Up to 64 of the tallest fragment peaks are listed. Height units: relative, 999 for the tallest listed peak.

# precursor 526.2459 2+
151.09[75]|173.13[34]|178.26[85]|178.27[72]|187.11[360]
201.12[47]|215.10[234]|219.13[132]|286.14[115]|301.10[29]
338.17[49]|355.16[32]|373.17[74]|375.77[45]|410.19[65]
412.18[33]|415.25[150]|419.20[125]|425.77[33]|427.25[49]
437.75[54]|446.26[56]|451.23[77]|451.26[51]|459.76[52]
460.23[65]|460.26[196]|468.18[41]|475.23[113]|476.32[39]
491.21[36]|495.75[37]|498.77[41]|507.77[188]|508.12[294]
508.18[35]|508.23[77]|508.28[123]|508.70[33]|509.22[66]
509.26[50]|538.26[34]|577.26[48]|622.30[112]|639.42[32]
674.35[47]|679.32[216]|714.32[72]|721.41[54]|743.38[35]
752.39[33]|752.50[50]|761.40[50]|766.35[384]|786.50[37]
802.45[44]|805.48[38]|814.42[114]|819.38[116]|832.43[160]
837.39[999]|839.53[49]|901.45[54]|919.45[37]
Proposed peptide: DVASGFHYGV
Certainty: 0.99
Modified residues: none
Elemental formula: C48H66N12O15
Intensity explained: 49%
Cleavages seen: 6 of 9
Precursor neutral mass: 1050.477 Da
Order not fixed by the main ion series: D1-V2, Y8-V10
Matched peaks: y3 338.17; y4 475.23; y5 622.30; y6 679.32; y7 766.35; y8 837.39; y8²⁺ 419.20; b2 215.10; b3 286.14; b4 373.17; b6 577.26; b7 714.32; y8-H2O 819.38; y8-H2O²⁺ 410.19; b4-H2O 355.16; b5-H2O 412.18; a2 187.11

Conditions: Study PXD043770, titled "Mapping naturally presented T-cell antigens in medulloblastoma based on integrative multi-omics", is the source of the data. Taxonomy: Homo sapiens. These are peptides measured without any protease digest. Instrument: Orbitrap Fusion Lumos; fragmentation: CID.